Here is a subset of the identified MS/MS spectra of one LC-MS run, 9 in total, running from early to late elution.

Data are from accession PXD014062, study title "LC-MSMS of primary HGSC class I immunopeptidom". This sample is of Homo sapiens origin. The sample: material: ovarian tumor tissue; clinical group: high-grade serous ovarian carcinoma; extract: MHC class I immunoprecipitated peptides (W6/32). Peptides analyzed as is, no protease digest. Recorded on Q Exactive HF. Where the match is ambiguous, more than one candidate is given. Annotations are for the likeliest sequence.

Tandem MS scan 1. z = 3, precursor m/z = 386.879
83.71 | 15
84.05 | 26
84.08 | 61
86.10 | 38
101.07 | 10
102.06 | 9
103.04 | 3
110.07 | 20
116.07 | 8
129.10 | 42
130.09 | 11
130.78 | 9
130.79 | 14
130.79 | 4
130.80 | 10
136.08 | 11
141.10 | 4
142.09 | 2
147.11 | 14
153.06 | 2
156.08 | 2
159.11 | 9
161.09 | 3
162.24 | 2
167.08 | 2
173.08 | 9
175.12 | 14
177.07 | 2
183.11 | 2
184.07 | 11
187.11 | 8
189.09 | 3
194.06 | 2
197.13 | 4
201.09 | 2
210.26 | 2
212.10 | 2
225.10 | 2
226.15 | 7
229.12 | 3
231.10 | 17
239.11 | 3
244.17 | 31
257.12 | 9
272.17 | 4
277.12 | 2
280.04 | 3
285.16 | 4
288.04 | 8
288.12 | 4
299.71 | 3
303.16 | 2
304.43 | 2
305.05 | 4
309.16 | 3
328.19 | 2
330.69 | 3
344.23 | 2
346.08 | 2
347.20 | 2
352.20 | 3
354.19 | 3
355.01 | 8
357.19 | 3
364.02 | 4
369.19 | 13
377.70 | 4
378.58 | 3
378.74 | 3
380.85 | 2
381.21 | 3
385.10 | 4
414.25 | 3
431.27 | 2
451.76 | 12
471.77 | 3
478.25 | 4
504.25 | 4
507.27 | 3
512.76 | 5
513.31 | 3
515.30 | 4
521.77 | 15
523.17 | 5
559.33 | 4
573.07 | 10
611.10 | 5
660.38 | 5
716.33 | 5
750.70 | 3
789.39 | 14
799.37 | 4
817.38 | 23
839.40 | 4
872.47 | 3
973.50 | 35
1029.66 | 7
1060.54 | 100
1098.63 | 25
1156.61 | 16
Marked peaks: 147.11 -> y1; 431.27 -> y3; 559.33 -> y4; 660.38 -> y5; 330.69 -> y5++; 451.76 -> y7++; 257.12 -> b2; 129.10 -> y1-H2O; 130.09 -> y1-NH3; 414.25 -> y3-NH3; 507.27 -> y8-NH3++; 239.11 -> b2-H2O; 352.20 -> b3-H2O; 101.07 -> a1; 84.05 -> Imm-E-H2O; 84.08 -> Imm-K-NH3; 86.10 -> Imm-L/I; 102.06 -> Imm-E
Likeliest peptide: QQIETQQRK (prob. 0.90)
Monoisotopic mass: 1157.6153 Da
Explained intensity: 29%

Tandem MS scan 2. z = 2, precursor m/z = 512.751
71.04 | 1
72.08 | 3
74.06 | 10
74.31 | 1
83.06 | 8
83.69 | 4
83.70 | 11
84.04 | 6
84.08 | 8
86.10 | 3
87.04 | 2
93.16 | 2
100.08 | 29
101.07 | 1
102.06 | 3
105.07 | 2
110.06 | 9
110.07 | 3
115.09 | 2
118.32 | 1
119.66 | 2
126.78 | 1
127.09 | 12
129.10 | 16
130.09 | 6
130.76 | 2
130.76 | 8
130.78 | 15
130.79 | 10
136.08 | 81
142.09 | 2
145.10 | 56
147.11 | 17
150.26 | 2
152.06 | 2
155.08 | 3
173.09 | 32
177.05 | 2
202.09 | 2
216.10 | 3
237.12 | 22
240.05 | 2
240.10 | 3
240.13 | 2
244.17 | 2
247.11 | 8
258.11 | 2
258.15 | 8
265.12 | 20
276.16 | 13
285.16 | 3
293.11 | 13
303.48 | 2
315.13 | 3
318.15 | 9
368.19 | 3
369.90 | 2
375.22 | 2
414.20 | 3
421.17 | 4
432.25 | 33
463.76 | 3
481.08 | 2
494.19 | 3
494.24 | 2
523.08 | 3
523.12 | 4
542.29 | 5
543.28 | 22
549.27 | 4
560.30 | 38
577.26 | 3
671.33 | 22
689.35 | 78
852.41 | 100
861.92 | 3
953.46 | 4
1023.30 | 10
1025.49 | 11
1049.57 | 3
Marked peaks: 147.11 -> y1; 276.16 -> y2; 375.22 -> y3; 432.25 -> y4; 560.30 -> y5; 689.35 -> y6; 852.41 -> y7; 953.46 -> y8; 173.09 -> b2; 129.10 -> y1-H2O; 130.09 -> y1-NH3; 258.15 -> y2-H2O; 542.29 -> y5-H2O; 543.28 -> y5-NH3; 671.33 -> y6-H2O; 155.08 -> b2-H2O; 318.15 -> b3-H2O; 145.10 -> a2; 237.12 -> TY-CO internal; 240.10 -> EQ-H2O internal; 247.11 -> TY-H2O internal; 258.11 -> EQ internal; 265.12 -> TY internal; 285.16 -> QGV internal; 293.11 -> YE internal; 315.13 -> EQG internal; 414.20 -> EQGV internal; 421.17 -> YEQ internal; 72.08 -> Imm-V; 74.06 -> Imm-T; 84.04 -> Imm-E-H2O; 84.08 -> Imm-K-NH3; 101.07 -> Imm-Q; 102.06 -> Imm-E; 136.08 -> Imm-Y
Likeliest peptide: ATYEQGVEK (prob. 0.99)
Monoisotopic mass: 1023.4873 Da
Explained intensity: 76%

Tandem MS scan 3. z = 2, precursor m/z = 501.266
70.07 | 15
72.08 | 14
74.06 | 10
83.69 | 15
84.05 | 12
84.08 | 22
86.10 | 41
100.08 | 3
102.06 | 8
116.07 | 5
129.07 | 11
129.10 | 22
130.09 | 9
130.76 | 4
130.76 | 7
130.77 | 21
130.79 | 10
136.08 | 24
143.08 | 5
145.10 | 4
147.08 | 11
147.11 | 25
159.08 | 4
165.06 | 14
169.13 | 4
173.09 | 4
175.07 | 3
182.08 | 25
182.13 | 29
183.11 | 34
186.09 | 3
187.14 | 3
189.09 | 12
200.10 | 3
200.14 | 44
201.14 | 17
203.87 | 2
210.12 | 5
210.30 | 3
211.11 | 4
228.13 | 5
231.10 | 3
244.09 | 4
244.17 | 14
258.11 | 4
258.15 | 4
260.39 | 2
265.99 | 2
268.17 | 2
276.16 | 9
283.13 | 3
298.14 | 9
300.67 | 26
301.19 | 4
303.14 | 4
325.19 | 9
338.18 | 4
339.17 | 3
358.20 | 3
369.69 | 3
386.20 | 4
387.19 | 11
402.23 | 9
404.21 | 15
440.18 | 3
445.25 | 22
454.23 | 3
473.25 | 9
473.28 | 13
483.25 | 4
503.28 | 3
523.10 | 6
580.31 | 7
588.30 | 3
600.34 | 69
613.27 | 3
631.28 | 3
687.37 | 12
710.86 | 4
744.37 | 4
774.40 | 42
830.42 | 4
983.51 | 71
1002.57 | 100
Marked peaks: 147.11 -> y1; 276.16 -> y2; 404.21 -> y3; 503.28 -> y4; 600.34 -> y5; 300.67 -> y5++; 687.37 -> y6; 774.40 -> y7; 228.13 -> b2; 129.10 -> y1-H2O; 130.09 -> y1-NH3; 258.15 -> y2-H2O; 386.20 -> y3-H2O; 387.19 -> y3-NH3; 210.12 -> b2-H2O; 211.11 -> b2-NH3; 298.14 -> b3-NH3; 580.31 -> b6-H2O; 200.14 -> a2; 325.19 -> PVQ internal; 454.23 -> PVQE internal; 70.07 -> Imm-P; 72.08 -> Imm-V; 84.05 -> Imm-E-H2O; 84.08 -> Imm-K-NH3; 102.06 -> Imm-E
Likeliest peptide: QVSSPVQEK (prob. 0.99)
Monoisotopic mass: 1000.5189 Da
Explained intensity: 39%

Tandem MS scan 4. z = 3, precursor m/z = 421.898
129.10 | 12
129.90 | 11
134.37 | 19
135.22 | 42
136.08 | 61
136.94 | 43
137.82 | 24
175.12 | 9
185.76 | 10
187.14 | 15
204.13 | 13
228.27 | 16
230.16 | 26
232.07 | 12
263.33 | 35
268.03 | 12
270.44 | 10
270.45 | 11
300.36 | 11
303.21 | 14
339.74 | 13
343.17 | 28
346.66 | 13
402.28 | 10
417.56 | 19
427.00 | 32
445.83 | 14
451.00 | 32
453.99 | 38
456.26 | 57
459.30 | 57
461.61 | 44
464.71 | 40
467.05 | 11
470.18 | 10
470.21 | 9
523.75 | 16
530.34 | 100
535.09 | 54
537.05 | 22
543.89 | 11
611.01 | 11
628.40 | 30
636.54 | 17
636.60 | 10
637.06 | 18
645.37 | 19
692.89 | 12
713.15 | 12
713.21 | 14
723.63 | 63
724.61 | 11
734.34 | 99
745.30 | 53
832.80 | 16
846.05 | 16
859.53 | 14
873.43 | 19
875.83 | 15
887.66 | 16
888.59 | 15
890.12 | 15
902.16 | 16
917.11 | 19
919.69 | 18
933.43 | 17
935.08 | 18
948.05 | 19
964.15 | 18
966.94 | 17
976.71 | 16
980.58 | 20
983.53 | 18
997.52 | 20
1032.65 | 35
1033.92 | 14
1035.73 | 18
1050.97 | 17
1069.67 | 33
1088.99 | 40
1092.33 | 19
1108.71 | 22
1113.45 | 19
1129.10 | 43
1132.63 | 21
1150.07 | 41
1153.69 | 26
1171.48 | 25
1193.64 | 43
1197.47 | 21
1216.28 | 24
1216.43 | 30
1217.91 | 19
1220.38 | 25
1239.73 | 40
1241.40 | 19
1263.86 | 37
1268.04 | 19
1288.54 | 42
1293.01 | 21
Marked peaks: 175.12 -> y1; 303.21 -> y2; 402.28 -> y3; 459.30 -> y4; 230.16 -> y4++; 530.34 -> y5; 645.37 -> y6; 343.17 -> b3; 456.26 -> b4; 734.34 -> b6; 136.08 -> Imm-Y
Likeliest peptide: ARDLYDAGVKR (prob. 0.99)
Monoisotopic mass: 1262.6731 Da
Explained intensity: 20%

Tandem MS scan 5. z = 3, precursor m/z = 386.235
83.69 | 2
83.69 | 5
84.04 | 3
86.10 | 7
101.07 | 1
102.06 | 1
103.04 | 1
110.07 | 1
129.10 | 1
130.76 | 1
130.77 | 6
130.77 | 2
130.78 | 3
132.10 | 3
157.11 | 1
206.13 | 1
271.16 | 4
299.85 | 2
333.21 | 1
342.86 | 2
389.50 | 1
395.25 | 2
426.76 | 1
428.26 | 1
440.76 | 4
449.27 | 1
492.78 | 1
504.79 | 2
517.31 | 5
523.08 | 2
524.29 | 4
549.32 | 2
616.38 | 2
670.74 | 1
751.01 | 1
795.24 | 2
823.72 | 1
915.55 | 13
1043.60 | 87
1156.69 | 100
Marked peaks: 132.10 -> y1; 517.31 -> y4; 616.38 -> y5; 157.11 -> b2++; 271.16 -> b4++; 449.27 -> b7++; 395.25 -> b3-NH3; 524.29 -> b4-NH3; 440.76 -> b7-NH3++; 504.79 -> b8-NH3++; 1156.69 -> prec; 84.04 -> Imm-E-H2O; 86.10 -> Imm-L/I; 101.07 -> Imm-Q; 102.06 -> Imm-E
Likeliest peptide: RRVEVTRQL (prob. 0.90)
Monoisotopic mass: 1155.6836 Da
Explained intensity: 49%

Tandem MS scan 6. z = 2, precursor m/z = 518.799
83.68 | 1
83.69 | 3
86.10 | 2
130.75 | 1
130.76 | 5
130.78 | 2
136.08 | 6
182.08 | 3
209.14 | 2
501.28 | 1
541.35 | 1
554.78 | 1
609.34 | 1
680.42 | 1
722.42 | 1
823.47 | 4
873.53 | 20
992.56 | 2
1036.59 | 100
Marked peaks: 182.08 -> y1; 609.34 -> y5; 722.42 -> y6; 823.47 -> y7; 541.35 -> b5; 680.42 -> b6-NH3; 1036.59 -> prec; 86.10 -> Imm-L/I; 136.08 -> Imm-Y
Likeliest peptide: GRTIIRSAY (prob. 0.90)
Monoisotopic mass: 1035.5825 Da
Explained intensity: 76%

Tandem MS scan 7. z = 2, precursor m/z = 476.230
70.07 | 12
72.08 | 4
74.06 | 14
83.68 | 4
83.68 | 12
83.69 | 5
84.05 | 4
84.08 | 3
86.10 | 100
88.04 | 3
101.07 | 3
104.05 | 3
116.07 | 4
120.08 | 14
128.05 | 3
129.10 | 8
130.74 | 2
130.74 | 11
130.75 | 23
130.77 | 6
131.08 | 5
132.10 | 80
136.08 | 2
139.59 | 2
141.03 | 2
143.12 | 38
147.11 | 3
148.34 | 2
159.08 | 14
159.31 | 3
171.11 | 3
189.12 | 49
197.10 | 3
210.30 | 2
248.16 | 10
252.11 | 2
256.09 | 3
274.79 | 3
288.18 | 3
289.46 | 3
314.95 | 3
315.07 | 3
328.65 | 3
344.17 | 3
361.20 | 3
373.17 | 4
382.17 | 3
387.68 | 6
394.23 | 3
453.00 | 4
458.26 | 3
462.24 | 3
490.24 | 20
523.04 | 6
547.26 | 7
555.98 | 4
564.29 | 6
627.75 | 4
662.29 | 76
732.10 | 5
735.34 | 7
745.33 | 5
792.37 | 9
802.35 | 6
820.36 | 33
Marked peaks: 132.10 -> y1; 189.12 -> y2; 361.20 -> b3; 490.24 -> b4; 547.26 -> b5; 662.29 -> b6; 382.17 -> b7++; 820.36 -> b8; 171.11 -> y2-H2O; 197.10 -> b2-NH3; 344.17 -> b3-NH3; 745.33 -> b7-H2O; 373.17 -> b7-H2O++; 802.35 -> b8-H2O; 462.24 -> a4; 792.37 -> a8; 131.08 -> TG-CO internal; 159.08 -> TG internal; 74.06 -> Imm-T; 84.05 -> Imm-E-H2O; 86.10 -> Imm-L/I; 88.04 -> Imm-D; 120.08 -> Imm-F
Likeliest peptide: GRFEGDTGL (prob. 0.99)
Monoisotopic mass: 950.4458 Da
Explained intensity: 66%

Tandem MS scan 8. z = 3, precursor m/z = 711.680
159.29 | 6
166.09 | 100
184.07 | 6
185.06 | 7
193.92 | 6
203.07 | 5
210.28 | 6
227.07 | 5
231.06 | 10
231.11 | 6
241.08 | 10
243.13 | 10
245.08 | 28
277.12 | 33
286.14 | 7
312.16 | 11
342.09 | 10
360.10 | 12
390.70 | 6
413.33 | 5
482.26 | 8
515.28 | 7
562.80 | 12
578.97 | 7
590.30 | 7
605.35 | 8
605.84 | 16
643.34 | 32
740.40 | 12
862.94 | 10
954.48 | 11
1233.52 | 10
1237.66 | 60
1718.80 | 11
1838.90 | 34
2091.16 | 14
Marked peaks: 166.09 -> y1; 515.28 -> b4; 643.34 -> b5; 740.40 -> b6; 954.48 -> b8; 562.80 -> b10++; 1237.66 -> b11; 1838.90 -> b16; 277.12 -> y2-H2O; 241.08 -> b2-H2O; 203.07 -> DD-CO internal; 227.07 -> ED-H2O internal; 231.06 -> DD internal; 243.13 -> LE internal; 245.08 -> ED internal; 286.14 -> DLG internal; 312.16 -> PVD internal; 342.09 -> EDD-H2O internal; 360.10 -> EDD internal; 482.26 -> PVDLG internal
Likeliest peptide: [Acetyl]-SEKKQPVDLGLLEEDDEF (prob. 0.90)
Monoisotopic mass: 2132.0161 Da
Explained intensity: 76%

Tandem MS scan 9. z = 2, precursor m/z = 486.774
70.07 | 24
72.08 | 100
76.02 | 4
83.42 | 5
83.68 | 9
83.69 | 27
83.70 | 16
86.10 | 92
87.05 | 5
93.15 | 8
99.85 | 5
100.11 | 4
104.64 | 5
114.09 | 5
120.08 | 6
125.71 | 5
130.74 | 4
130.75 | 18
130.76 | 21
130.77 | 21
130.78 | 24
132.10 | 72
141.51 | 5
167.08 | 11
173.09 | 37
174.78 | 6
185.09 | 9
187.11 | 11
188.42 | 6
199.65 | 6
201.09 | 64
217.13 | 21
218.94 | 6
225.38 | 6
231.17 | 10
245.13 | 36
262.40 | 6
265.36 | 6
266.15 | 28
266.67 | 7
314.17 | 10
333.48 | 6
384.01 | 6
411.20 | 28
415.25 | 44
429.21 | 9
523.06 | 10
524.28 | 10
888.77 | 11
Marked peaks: 132.10 -> y1; 231.17 -> y2; 415.25 -> y4; 201.09 -> b2; 314.17 -> b3; 114.09 -> y1-H2O; 173.09 -> a2; 167.08 -> PS-H2O internal; 185.09 -> PS internal; 187.11 -> SV internal; 217.13 -> PF-CO internal; 245.13 -> PF internal; 429.21 -> PFPS internal; 70.07 -> Imm-P; 72.08 -> Imm-V; 86.10 -> Imm-L/I; 120.08 -> Imm-F
Likeliest peptide: AELPFPSVL (prob. 0.99)
Monoisotopic mass: 971.5328 Da
Explained intensity: 63%